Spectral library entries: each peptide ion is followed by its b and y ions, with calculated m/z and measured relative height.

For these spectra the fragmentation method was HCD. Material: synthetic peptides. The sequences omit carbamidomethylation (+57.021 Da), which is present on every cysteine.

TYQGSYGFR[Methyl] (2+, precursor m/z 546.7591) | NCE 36
189.135 21 y1
265.118 15 b2
278.648 2 y4^2
336.203 6 y2
393.177 2 b3
393.224 38 y3
556.288 18 y4
643.320 20 y5
700.341 100 y6
828.400 76 y7
991.463 2 y8

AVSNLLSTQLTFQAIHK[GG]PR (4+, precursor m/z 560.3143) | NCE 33
171.113 41 b2
175.119 12 y1
258.145 3 b3
272.172 45 y2
326.188 12 y4^2
372.188 9 b4
418.248 8 y6^2
482.278 19 y7^2
485.272 39 b5
514.310 40 y3
555.812 49 y8^2
598.356 12 b6
606.336 100 y9^2
651.369 74 y4
662.878 79 y10^2
726.907 20 y11^2
764.453 35 y5
777.431 22 y12^2
786.436 6 b8
820.947 55 y13^2
835.490 45 y6
877.489 26 y14^2
934.031 7 y15^2
963.548 26 y7
1110.617 17 y8
1211.664 18 y9
1324.748 4 y10

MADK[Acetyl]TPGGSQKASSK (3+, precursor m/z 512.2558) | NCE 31
147.113 6 y1
203.085 25 b2
234.145 5 y2
318.112 6 b3
321.177 6 y3
392.214 8 y4
396.714 4 y8^2
425.225 5 y9^2
473.751 89 y10^2
488.217 4 b4
520.309 6 y5
524.275 48 y11^2
589.265 6 b5
609.328 20 y12^2
648.367 3 y6
666.841 45 y13^2
702.360 53 y14^2
735.400 5 y7
792.421 8 y8
849.442 14 y9
946.495 100 y10
1047.543 15 y11

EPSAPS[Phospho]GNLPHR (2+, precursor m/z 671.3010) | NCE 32
175.119 20 y1
227.103 5 b2
312.178 9 y2
314.135 4 b3
385.172 5 b4
409.231 100 y3
479.219 30 y8^2
514.737 7 y9^2
522.315 14 y4
606.780 3 y11^2
636.358 6 y5
693.379 23 y6
957.430 12 y8
1115.499 5 y10

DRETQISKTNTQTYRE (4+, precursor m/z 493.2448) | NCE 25
148.060 14 y1
234.116 2 y3^2
251.616 2 b4^2
272.135 3 b2
284.640 5 y4^2
304.162 6 y2
315.646 19 b5^2
348.669 3 y5^2
372.188 6 b6^2
399.193 5 y6^2
401.178 8 b3
415.704 2 b7^2
425.549 7 b11^3
447.565 3 y11^3
467.225 33 y3
468.236 7 b12^3
490.251 2 y12^3
501.918 4 b13^3
502.226 23 b4
530.275 2 b9^2
568.273 100 y4
570.786 7 y9^2
587.297 27 b10^2
614.302 46 y10^2
630.284 58 b5
637.820 15 b11^2
670.844 33 y11^2
696.331 16 y5
701.850 3 b12^2
743.368 9 b6
785.397 1 y13^2
830.400 2 b7
911.422 2 y7
1012.469 4 y8

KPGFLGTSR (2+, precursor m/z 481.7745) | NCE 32
175.119 8 y1
226.155 8 b2
262.151 1 y2
283.176 1 b3
363.199 2 y3
417.727 30 y8^2
420.220 20 y4
430.245 2 b4
533.304 18 y5
543.329 1 b5
680.373 14 y6
737.394 50 y7
834.447 100 y8

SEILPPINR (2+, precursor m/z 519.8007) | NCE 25
217.082 23 b2
298.679 25 y5^2
330.166 50 b3
355.221 3 y6^2
443.250 11 b4
499.299 4 y4
596.352 100 y5
709.436 20 y6
822.520 9 y7

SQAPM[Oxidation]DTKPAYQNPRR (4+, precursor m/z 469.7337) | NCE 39
175.119 20 y1
214.640 1 y3^2
216.098 32 b2
287.135 4 b3
334.514 3 y8^3
377.212 1 y9^3
417.222 6 y6^2
428.273 5 y3
449.237 1 y11^3
452.741 12 y7^2
498.249 4 y12^3
501.267 100 y8^2
530.600 15 y13^3
542.316 2 y4
565.315 17 y9^2
615.839 41 y10^2
670.374 2 y5
673.352 37 y11^2
746.870 10 y12^2
833.438 2 y6
904.475 2 y7
1001.528 10 y8

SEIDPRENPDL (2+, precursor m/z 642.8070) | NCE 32
132.102 3 y1
217.082 54 b2
330.166 4 b3
344.182 15 y3
445.193 3 b4
743.368 1 y6
840.421 100 y7
941.432 18 b8
955.448 12 y8
1068.532 10 y9
1153.512 6 b10

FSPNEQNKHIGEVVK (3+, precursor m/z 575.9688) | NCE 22
147.113 4 y1
235.108 26 b2
391.232 3 y7^2
531.314 3 y5
598.296 3 b10^2
640.852 3 y11^2
644.398 3 y6
691.328 3 b12^2
697.873 4 y12^2
740.863 3 b13^2
746.399 100 y13^2
789.915 9 y14^2
790.397 12 b14^2

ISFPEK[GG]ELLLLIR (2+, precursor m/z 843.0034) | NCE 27
175.119 4 y1
201.123 3 b2
288.203 4 y2
401.287 6 y3
514.371 5 y4
627.455 4 y5
669.411 100 y10^2
740.539 3 y6
742.945 47 y11^2
786.461 8 y12^2
816.425 2 b6
869.582 6 y7
1058.552 2 b8
1111.720 4 y8
1171.636 2 b9
1240.762 3 y9
1284.720 2 b10
1337.815 19 y10
1397.804 2 b11
1510.888 1 b12